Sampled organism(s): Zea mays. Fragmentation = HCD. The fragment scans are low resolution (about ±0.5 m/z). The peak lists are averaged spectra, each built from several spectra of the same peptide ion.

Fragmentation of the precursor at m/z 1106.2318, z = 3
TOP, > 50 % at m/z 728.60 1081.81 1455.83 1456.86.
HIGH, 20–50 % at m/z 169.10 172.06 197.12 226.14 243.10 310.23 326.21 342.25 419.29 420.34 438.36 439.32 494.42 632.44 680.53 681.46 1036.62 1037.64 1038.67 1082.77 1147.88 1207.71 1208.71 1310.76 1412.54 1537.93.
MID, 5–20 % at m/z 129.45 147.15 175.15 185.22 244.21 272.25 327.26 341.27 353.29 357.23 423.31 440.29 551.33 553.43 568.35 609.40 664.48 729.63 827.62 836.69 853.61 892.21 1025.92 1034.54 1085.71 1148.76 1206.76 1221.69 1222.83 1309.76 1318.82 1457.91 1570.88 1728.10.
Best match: NGAPVEINQVLNN(deam)GLLVDPHDQNAIADALYK (prob. 85%) or another sequence or form (prob. 15%)
Elemental formula: C145H230N40O49; Backbone bonds with an ion: 17 of 30; Order taken from the database: N1-G2, P4-V5, N8-V10, L11-N12, N13-L15, L16-V17, P19-H20, D21-I25
Peak assignments:
  1455.83 y(13)
  1456.86 y(13) iso1
  1147.88 y(21)++
  243.10 b(3)
  680.53 y(6)
  439.32 b(5)
  1412.54 b(27)++
  310.23 y(2)
  172.06 b(2)
  1537.93 y(28)++
  226.14 b(3)-NH3
  494.42 y(4)
  568.35 b(6)
  1221.69 y(11)
  1570.88 y(14)
  1025.92 y(28)+++ or y(19)-H2O++
  1309.76 y(24)-H2O++
  1034.54 y(19)++
  147.15 y(1)
  664.48 b(7)-NH3
  1318.82 y(24)++
  609.40 y(5)
  423.31 y(3)
  551.33 b(6)-NH3
  1222.83 y(11) iso1
  892.21 y(16)++